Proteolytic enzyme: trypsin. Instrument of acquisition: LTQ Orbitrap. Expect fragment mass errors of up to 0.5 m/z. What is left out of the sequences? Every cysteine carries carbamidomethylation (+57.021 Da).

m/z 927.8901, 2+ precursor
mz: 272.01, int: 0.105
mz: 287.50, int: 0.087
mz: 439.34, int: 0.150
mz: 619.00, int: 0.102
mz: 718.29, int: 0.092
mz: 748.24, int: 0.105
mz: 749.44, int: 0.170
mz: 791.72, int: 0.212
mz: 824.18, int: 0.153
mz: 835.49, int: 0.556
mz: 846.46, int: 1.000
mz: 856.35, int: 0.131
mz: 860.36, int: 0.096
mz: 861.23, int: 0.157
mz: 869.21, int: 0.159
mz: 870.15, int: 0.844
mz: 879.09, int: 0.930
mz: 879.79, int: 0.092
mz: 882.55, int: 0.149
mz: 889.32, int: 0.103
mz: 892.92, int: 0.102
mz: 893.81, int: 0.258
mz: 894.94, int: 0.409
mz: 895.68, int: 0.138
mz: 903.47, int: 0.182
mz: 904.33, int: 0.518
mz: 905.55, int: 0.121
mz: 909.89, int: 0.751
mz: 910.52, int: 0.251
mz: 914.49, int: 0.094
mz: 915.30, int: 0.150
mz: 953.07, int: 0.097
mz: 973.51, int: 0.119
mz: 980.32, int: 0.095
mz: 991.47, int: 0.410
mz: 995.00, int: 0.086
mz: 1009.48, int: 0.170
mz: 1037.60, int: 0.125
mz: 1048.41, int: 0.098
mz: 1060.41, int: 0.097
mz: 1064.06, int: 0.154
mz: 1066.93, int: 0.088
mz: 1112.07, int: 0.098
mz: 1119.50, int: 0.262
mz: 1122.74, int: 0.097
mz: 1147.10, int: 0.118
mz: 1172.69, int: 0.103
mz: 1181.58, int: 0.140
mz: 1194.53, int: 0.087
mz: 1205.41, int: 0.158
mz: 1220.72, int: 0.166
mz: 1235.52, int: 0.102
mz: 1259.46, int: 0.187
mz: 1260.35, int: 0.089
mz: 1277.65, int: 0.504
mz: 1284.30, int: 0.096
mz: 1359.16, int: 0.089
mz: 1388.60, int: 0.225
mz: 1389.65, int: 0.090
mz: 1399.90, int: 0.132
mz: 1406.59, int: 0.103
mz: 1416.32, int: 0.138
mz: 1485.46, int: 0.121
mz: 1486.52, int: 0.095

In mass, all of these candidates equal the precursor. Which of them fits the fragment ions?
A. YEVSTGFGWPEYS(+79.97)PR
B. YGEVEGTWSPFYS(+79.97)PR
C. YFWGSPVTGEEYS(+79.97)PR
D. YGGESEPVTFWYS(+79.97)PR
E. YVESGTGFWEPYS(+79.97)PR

Option B. The number of matched b and y ions is 4 for A, 10 for B, 6 for C, 4 for D and 4 for E.

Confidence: firm
Marked peaks: {"y_3": 439.34, "b_7-H2O": 718.29, "y_5": 749.44, "y_7-H3PO4": 835.49, "y_6": 846.46, "p-H3PO4^2+": 879.09, "b_9-H2O": 991.47, "b_9": 1009.48, "y_8": 1119.50, "y_9-H3PO4": 1122.74, "y_9": 1220.72, "b_11-H2O": 1235.52, "y_10": 1277.65, "y_11": 1406.59}